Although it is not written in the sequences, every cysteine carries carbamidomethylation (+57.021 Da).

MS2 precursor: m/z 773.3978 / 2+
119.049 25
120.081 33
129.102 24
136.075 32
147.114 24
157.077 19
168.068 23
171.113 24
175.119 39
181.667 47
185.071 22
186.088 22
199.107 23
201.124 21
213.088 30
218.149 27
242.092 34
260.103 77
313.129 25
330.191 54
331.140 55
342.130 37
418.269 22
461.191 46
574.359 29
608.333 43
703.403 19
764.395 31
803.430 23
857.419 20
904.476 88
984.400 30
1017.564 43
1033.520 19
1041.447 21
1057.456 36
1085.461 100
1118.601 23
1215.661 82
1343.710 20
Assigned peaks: y1-H2O (129.102), y1 (147.114), int PT-CO (171.113), int PT (199.107), y2-NH3 (201.124), y2 (218.149), b2-H2O (242.092), b2 (260.103), b3-H2O (313.129), b3 (331.140), y4 (418.269), y6 (574.359), y12++ (608.333), p-H2O++ (764.395), y8 (803.430), b8 (857.419), y9 (904.476), y10 (1017.564), y11 (1118.601), y12 (1215.661), y14 (1343.710)
First choice: W[+15.9949]GAPTITNDGVSIAK, highly likely
Modifications: oxidation on W1; Chemical formula: C68H108N18O23; Precursor error: -1.6 ppm; Share of listed intensity explained: 54%; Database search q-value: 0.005; Protein: Chaperonin GroEL 2 (groEL2, P9WPE7); Species: Mycobacterium tuberculosis

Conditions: The sample derives from Mycobacterium tuberculosis H37Rv. Protein digestion was performed with trypsin. Recorded on Orbitrap Eclipse.